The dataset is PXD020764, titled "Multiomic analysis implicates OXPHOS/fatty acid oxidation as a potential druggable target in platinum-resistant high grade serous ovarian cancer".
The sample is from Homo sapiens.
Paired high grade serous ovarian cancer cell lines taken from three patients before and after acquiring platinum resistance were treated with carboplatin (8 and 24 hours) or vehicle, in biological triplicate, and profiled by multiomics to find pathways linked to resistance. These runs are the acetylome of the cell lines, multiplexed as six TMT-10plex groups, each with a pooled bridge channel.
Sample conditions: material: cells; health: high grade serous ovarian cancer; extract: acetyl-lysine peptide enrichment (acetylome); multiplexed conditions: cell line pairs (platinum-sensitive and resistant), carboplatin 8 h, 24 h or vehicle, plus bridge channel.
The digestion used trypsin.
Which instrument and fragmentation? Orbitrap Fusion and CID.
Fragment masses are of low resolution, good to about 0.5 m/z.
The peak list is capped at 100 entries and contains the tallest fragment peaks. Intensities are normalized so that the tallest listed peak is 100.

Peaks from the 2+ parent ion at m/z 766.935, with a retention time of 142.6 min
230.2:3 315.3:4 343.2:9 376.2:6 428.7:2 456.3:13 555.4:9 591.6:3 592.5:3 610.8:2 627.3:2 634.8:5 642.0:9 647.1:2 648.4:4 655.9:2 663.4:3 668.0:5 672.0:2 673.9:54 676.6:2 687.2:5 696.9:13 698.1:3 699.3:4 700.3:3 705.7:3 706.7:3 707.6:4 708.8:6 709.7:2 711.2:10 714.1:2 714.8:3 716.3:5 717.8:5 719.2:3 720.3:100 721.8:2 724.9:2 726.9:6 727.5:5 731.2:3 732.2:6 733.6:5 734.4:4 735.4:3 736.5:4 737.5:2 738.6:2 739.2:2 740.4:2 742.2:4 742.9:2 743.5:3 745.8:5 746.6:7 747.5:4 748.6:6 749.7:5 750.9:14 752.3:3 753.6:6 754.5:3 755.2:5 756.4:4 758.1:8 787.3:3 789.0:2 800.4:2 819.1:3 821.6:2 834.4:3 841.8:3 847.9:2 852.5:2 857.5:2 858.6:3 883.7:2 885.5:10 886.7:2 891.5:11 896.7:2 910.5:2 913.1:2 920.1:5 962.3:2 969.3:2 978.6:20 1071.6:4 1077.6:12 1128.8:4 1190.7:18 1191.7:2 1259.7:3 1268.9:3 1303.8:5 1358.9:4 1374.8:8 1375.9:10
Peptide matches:
1) (tmt)-LLVSGWWGMVR	very strong
Modifications: a TMT 6/10/11-plex tag on the N-terminus; Bond coverage: 10 of 10; Neutral mass: 1531.855 Da
Fragment assignments: 978.6 = y8 | 1190.7 = y10 | 456.3 = b2 | 1077.6 = y9 | 891.5 = y7 | 885.5 = b6 | 555.4 = b3 | 343.2 = b1 | 315.3 = a1 | 1358.9 = b10 | 1071.6 = b7 | 648.4 = y5 | 699.3 = b5 | 1128.8 = b8 | 1259.7 = b9 | 834.4 = y6 | 886.7 = b6 iso1 | 1191.7 = y10 iso1